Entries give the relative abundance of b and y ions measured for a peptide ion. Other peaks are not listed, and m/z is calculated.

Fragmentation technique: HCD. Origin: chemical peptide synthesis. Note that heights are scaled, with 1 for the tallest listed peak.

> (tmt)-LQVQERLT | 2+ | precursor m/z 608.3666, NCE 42
- 120.066 [0.050] "y1+"
- 233.150 [0.050] "y2+"
- 343.254 [0.420] "b1+"
- 389.251 [0.210] "y3+"
- 471.313 [1.000] "b2+"
- 492.295 [0.310] "b6++"
- 518.293 [0.040] "y4+"
- 570.381 [0.600] "b3+"
- 646.352 [0.110] "y5+"
- 698.440 [0.460] "b4+"
- 745.420 [0.130] "y6+"
- 827.482 [0.380] "b5+"
- 873.479 [0.210] "y7+"

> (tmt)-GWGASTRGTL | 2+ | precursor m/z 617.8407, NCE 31
- 132.102 [0.120] "y1+"
- 233.150 [0.120] "y2+"
- 287.192 [0.310] "b1+"
- 290.171 [0.040] "y3+"
- 446.272 [0.070] "y4+"
- 473.259 [1.000] "b7++"
- 501.770 [0.130] "b8++"
- 530.292 [0.310] "b3+"
- 547.320 [0.050] "y5+"
- 552.293 [0.290] "b9++"
- 601.330 [0.380] "b4+"
- 634.352 [0.090] "y6+"
- 688.362 [0.270] "b5+"
- 705.389 [0.070] "y7+"
- 762.410 [0.370] "y8+"
- 789.409 [0.230] "b6+"
- 948.490 [0.240] "y9+"

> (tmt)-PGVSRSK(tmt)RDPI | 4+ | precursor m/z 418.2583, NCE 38
- 132.102 [0.011] "y1+"
- 229.155 [0.368] "y2+"
- 363.727 [0.046] "b5++"
- 384.244 [1.000] "b2+"
- 390.917 [0.057] "b7+++"
- 407.243 [0.034] "b6++"
- 442.951 [0.080] "b8+++"
- 448.603 [0.046] "y10+++"
- 472.790 [0.195] "y6++"
- 481.293 [0.195] "b9+++"
- 483.313 [0.172] "b3+"
- 513.644 [0.023] "b10+++"
- 570.345 [0.023] "b4+"
- 594.357 [0.057] "y8++"
- 643.891 [0.023] "y9++"
- 672.401 [0.034] "y10++"

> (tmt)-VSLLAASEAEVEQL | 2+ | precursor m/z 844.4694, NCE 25
- 132.102 [0.068] "y1+"
- 260.160 [0.644] "y2+"
- 329.239 [0.051] "b1+"
- 389.203 [0.339] "y3+"
- 416.271 [0.017] "b2+"
- 488.271 [0.136] "y4+"
- 529.355 [0.068] "b3+"
- 617.314 [0.051] "y5+"
- 642.439 [0.288] "b4+"
- 688.351 [0.034] "y6+"
- 713.476 [0.390] "b5+"
- 784.513 [0.712] "b6+"
- 871.545 [0.288] "b7+"
- 904.426 [0.017] "y8+"
- 1000.588 [0.577] "b8+"
- 1071.625 [0.424] "b9+"
- 1200.667 [1.000] "b10+"
- 1299.736 [0.916] "b11+"
- 1428.778 [0.594] "b12+"

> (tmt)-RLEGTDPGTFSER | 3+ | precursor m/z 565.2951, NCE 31
- 175.119 [0.050] "y1+"
- 314.703 [0.030] "b3++"
- 391.194 [0.010] "y3+"
- 397.196 [0.050] "y7++"
- 451.251 [1.000] "b6++"
- 528.288 [0.020] "b8++"
- 538.262 [0.020] "y4+"
- 578.812 [0.020] "b9++"
- 639.310 [0.010] "y5+"
- 652.346 [0.020] "b10++"
- 695.862 [0.020] "b11++"
- 696.331 [0.030] "y6+"
- 760.383 [0.030] "b12++"
- 793.384 [0.400] "y7+"
- 901.494 [0.030] "b6+"